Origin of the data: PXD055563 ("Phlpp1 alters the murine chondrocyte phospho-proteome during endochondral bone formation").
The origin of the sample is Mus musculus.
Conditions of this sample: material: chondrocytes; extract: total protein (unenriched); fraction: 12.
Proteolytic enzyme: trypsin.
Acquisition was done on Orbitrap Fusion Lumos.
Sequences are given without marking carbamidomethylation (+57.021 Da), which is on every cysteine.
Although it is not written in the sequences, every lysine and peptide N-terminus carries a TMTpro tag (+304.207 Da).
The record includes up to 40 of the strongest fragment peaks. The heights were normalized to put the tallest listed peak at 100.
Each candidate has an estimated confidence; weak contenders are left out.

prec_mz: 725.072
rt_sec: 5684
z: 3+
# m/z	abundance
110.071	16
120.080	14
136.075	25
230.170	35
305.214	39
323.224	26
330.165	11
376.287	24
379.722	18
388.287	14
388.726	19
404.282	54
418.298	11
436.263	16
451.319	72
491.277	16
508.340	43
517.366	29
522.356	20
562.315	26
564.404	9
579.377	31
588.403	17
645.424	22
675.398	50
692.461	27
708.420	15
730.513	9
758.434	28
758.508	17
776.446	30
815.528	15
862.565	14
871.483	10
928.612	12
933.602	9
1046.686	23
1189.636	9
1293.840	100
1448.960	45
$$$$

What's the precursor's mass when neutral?
Taking the proton mass 1.00728 off the m/z and then multiplying by 3 gives 2172.194 Da.

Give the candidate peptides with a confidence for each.
* ADAITLDGGAIYEAGK [0.99]

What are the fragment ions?
136.075	imm Y
305.214	intact tag
330.165	internal-TLD
451.319	y1
491.277	b2
508.340	y2
562.315	b3
579.377	y3
675.398	b4
708.420	y4
758.434	b5-H2O
776.446	b5
871.483	y5
1189.636	b10

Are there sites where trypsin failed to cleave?
None.

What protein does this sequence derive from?
Melanotransferrin (Meltf, Q9R0R1), residues 72 to 87.

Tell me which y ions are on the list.
y1, y2, y3, y4 and y5.